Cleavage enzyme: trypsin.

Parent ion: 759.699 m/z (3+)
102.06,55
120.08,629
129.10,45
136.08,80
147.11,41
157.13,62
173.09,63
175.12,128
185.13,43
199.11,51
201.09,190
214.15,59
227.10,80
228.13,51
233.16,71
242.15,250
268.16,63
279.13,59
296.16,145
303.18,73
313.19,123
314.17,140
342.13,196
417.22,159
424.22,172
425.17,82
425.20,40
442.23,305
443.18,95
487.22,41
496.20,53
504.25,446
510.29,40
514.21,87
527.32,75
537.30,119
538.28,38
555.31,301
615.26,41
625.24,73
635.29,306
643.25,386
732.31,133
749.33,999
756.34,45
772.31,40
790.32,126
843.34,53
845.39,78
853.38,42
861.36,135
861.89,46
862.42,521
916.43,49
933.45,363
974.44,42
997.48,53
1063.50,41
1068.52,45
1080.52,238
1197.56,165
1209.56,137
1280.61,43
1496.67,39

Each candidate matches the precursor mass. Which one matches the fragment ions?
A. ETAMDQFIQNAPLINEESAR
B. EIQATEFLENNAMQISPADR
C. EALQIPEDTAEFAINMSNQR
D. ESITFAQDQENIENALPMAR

C, which is EALQIPEDTAEFAINMSNQR.

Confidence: 0.99
Assigned peaks: 102.06 -> a1 | 120.08 -> imm(F) | 157.13 -> AL-CO internal | 173.09 -> a2 | 175.12 -> y1 | 185.13 -> AL internal | 199.11 -> PE-CO internal | 201.09 -> b2 | 214.15 -> LQ-CO internal | 227.10 -> PE internal | 228.13 -> IN internal | 242.15 -> LQ internal | 296.16 -> b3-H2O | 303.18 -> y2 | 313.19 -> ALQ internal | 314.17 -> b3 | 342.13 -> PED internal | 417.22 -> y3 | 424.22 -> b4-H2O | 425.20 -> b4-NH3 | 442.23 -> b4 | 443.18 -> PEDT internal | 487.22 -> y4-NH3 | 504.25 -> y4 | 514.21 -> PEDTA internal | 527.32 -> a5 | 537.30 -> b5-H2O | 538.28 -> b5-NH3 | 555.31 -> b5 | 635.29 -> y5 | 643.25 -> PEDTAE internal | 732.31 -> y6-NH3 | 749.33 -> y6 | 845.39 -> y7-NH3 | 853.38 -> y15-NH3^2 | 861.89 -> y15^2 | 862.42 -> y7 | 916.43 -> y8-NH3 | 933.45 -> y8 | 997.48 -> b9 | 1063.50 -> y9-NH3 | 1068.52 -> b10 | 1080.52 -> y9 | 1197.56 -> b11 | 1209.56 -> y10 | 1280.61 -> y11 | 1496.67 -> y13